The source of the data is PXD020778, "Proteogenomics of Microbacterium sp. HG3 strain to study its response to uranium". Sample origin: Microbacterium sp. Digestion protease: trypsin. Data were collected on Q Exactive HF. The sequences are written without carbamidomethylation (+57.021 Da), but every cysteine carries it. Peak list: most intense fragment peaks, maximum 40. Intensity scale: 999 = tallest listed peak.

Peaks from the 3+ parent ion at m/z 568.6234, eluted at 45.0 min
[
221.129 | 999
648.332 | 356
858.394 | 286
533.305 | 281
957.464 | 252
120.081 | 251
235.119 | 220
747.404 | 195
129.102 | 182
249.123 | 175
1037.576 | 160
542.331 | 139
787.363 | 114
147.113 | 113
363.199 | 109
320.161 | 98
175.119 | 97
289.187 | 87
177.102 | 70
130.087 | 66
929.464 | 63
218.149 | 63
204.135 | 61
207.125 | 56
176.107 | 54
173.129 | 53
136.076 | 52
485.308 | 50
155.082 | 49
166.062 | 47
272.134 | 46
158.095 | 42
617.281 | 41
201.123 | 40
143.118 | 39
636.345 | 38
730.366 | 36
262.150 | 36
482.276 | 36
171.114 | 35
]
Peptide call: LSEDRADAVVDGLTSR
Certainty: 99%
Alternative assignments: none close
Modified residues: none
Molecular formula: C69H118N22O28
Monoisotopic mass: 1702.8486 Da
Matched intensity: 37%
Order not fixed by the main ion series: L1-S2, E3-D7, G12-L13
Fragment ions:
y6	648.332
b8	858.394
y5	533.305
b9	957.464
y7	747.404
b7	787.363
y3	363.199
y1	175.119
a9	929.464
a2	173.129
y1-NH3	158.095
b2	201.123
y2	262.150
Probably co-isolated: TFAIPHGGGGPGIGPVAAK (3+), giving y1 147.113, y2 218.149, b2 249.123, y3 289.187, b3 320.161, y5 485.308, y6 542.331, y13 1037.576